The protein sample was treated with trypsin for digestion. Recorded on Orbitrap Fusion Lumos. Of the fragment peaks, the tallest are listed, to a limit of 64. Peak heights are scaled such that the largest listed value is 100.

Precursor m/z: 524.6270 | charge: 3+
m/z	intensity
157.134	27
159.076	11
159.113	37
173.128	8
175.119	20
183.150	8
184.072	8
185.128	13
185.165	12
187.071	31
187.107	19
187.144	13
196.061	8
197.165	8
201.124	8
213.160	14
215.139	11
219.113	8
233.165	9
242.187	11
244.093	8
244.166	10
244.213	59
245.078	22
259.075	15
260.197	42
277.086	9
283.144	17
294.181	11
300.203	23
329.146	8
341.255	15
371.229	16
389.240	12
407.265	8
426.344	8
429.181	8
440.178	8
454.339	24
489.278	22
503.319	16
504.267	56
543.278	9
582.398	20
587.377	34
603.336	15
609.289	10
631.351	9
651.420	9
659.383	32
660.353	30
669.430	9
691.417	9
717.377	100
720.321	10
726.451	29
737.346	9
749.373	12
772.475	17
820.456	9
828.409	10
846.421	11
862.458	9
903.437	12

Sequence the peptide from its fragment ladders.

At charge 3+, a precursor m/z of 524.6270 gives a neutral mass of 1570.859 Da.

y series, read from the C-terminus, starting from water plus a proton (19.018):
y2 260.197: +241.179 = perhaps K + L/I (order unknown)
y3 389.240: +129.043 = E
y4 504.267: +115.027 = D
y5 603.336: +99.069 = V
y6 660.353: +57.017 = G
y7 717.377: +57.024 = G
y8 846.421: +129.044 = E
y9 903.437: +57.016 = G
Step from the final y ion to the whole peptide (MH+): 668.43 = a stretch of undetermined residues

The b ladder begins at 1.007 (a proton) and is read from the N-terminus:
b2 242.187: +241.180 = perhaps K + L/I (order unknown)
b3 341.255: +99.068 = V
b4 454.339: +113.084 = L/I
b? 582.398: +128.059 = perhaps Q, or A + G (order unknown)
b? 669.430: +87.032 = S
b? 726.451: +57.021 = G

Combined: [gap 241.180]VL[gap 128.059]SGEGGVDE[gap 241.179]. These steps give only the mass of each gap. L = Leu or Ile.

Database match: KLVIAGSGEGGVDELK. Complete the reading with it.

241.180 Da is KL, whose residues add up to 241.179.
128.059 Da is AG, whose residues add up to 128.059.
241.179 Da is LK, whose residues add up to 241.179.
Peptide mass: 1570.857 Da (calculated).

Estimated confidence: almost certain
Interpreted peaks: 242.19 (b2+), 244.09 (internal-GEG), 260.20 (y2+), 329.15 (internal-GGVD), 341.26 (b3+), 371.23 (y3-H2O+), 389.24 (y3+), 426.34 (a4+), 454.34 (b4+), 504.27 (y4+), 582.40 (b6+), 603.34 (y5+), 651.42 (b7-H2O+), 660.35 (y6+), 669.43 (b7+), 717.38 (y7+), 726.45 (b8+), 828.41 (y8-H2O+), 846.42 (y8+), 903.44 (y9+)